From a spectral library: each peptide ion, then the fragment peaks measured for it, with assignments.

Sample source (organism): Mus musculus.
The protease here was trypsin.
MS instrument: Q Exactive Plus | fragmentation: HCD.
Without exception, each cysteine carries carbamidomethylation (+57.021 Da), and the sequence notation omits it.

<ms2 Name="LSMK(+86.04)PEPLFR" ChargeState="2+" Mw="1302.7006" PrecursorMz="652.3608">
<mz_values>104.053 120.081 133.086 136.076 143.082 152.107 170.118 173.129 175.119 187.109 187.144 201.123 211.145 212.104 227.103 253.166 305.163 314.154 318.187 322.188 346.181 398.181 433.211 486.779 514.278 515.298 523.275 532.326 553.310 636.354 661.353 741.399 758.421 847.440 972.553 1033.511 1055.581 1103.589 1132.577 1190.629</mz_values>
<intensity_values>115 87 30 47 21 44 535 55 95 56 209 57 20 43 39 36 21 33 28 29 41 23 48 42 24 67 57 267 30 22 45 40 999 30 110 58 23 69 40 34</intensity_values>
<annotation>"imm(M)" "imm(F)" "" "" "" "" "" "a2" "y1" "" "" "b2" "internal-PL" "" "internal-PE" "" "y2-NH3" "b3-H2O" "internal-MK(+86.04)-CO" "y2" "internal-MK(+86.04)" "" "internal-SMK(+86.04)" "y7++" "" "y4-NH3" "" "y4" "" "" "" "y6-NH3" "y6" "" "y7" "" "" "y8" "" "y9"</annotation>
</ms2>
Assignment confidence: 90%

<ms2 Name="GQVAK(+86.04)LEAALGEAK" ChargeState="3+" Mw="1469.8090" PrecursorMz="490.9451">
<mz_values>102.055 103.076 120.081 129.066 129.103 130.087 133.086 141.066 147.102 147.113 152.035 152.108 157.134 169.061 170.118 171.111 186.088 187.072 187.145 200.139 218.151 243.134 258.109 285.157 286.178 300.156 300.229 329.183 356.193 371.192 385.247 404.215 517.300 553.304 570.325 588.337 659.374 770.409 788.417 901.503</mz_values>
<intensity_values>201 306 146 218 331 152 376 147 209 260 164 294 117 489 972 134 999 136 442 135 782 183 151 274 308 124 154 156 166 133 348 934 677 126 226 510 667 190 331 205</intensity_values>
<annotation>"imm(E)" "" "" "" "y1-H2O" "y1-NH3" "" "" "" "y1" "" "" "" "b2-NH3" "" "" "b2" "internal-GE" "" "y2-H2O" "y2" "internal-LE" "internal-GEA" "b3" "internal-AK(+86.04)" "internal-LGE" "" "y3-H2O" "b4" "internal-ALGE" "internal-VAK(+86.04)" "y4" "y5" "b5-NH3" "b5" "y6" "y7" "y8-H2O" "y8" "y9"</annotation>
</ms2>
Assignment confidence: 90%